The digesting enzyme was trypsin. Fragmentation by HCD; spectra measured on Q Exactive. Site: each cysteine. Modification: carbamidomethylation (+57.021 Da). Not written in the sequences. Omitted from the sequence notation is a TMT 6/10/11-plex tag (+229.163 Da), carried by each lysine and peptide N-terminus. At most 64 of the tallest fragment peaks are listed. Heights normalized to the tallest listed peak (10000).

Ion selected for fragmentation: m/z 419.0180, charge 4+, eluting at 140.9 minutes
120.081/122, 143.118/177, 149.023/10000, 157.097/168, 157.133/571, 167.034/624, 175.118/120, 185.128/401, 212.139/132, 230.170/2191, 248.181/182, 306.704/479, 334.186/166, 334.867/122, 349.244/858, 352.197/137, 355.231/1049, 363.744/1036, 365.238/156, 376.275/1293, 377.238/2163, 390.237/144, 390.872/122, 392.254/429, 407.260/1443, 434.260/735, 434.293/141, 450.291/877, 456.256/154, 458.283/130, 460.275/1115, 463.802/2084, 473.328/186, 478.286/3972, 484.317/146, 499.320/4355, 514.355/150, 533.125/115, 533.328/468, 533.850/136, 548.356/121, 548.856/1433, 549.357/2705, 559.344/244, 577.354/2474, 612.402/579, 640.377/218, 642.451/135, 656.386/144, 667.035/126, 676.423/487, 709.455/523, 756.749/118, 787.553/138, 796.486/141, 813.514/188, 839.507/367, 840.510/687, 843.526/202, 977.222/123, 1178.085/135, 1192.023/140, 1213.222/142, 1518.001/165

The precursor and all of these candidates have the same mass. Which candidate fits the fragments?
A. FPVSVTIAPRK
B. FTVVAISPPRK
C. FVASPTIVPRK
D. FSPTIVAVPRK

Candidate B, FTVVAISPPRK. Match counts for b and y ions: 2 for A, 11 for B, 2 for C and 2 for D.

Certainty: very high
Peak identities: 376.275: y1 | 363.744: y4++ | 813.514: y5 | 407.260: y5++ | 463.802: y6++ | 499.320: y7++ | 548.856: y8++ | 377.238: b1 | 478.286: b2 | 577.354: b3 | 676.423: b4 | 612.402: y3-NH3 | 306.704: y3-NH3++ | 709.455: y4-NH3 | 355.231: y4-NH3++ | 796.486: y5-NH3 | 460.275: b2-H2O | 559.344: b3-H2O | 349.244: a1 | 450.291: a2 | 549.357: a3 | 157.133: internal-AI-CO | 185.128: internal-AI | 120.081: imm(F) | 230.170: intact tag